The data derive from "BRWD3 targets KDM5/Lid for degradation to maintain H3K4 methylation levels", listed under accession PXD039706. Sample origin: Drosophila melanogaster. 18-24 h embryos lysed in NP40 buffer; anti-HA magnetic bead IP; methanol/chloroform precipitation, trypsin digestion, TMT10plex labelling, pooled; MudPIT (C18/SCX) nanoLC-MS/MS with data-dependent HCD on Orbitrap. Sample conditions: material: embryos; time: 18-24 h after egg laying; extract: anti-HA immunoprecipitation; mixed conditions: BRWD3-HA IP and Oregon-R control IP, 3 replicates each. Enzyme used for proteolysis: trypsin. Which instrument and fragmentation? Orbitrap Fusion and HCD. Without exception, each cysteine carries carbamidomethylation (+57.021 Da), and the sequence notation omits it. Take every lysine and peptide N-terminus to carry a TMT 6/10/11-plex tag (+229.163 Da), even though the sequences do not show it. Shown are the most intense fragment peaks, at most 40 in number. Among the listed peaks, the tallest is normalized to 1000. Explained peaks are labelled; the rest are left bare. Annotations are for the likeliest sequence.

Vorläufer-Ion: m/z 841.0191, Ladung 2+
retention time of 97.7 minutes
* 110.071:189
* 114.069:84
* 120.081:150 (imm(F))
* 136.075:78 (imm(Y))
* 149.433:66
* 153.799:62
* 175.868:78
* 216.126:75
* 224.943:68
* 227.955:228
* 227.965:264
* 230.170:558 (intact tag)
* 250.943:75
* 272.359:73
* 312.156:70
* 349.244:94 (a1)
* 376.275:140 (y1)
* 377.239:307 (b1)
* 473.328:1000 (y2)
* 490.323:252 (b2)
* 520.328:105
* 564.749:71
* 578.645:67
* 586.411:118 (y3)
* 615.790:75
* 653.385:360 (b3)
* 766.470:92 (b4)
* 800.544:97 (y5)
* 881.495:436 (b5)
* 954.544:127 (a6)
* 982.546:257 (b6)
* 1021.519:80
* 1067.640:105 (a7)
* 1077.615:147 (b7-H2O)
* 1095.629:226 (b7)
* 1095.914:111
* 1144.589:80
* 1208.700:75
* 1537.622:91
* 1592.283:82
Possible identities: {"FLYLDTLLPK": "99%"}
PTMs: only the fixed ones; Chemical formula: C77[13C]8H135N13[15N]2O19; Calculated mass: 1680.0268 Da; Precursor error: -1.9 ppm; Share of listed intensity explained: 68%; Backbone bonds with an ion: 9 of 9; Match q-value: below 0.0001; Observed mass: 1680.024 Da; Residues the ladder does not order: none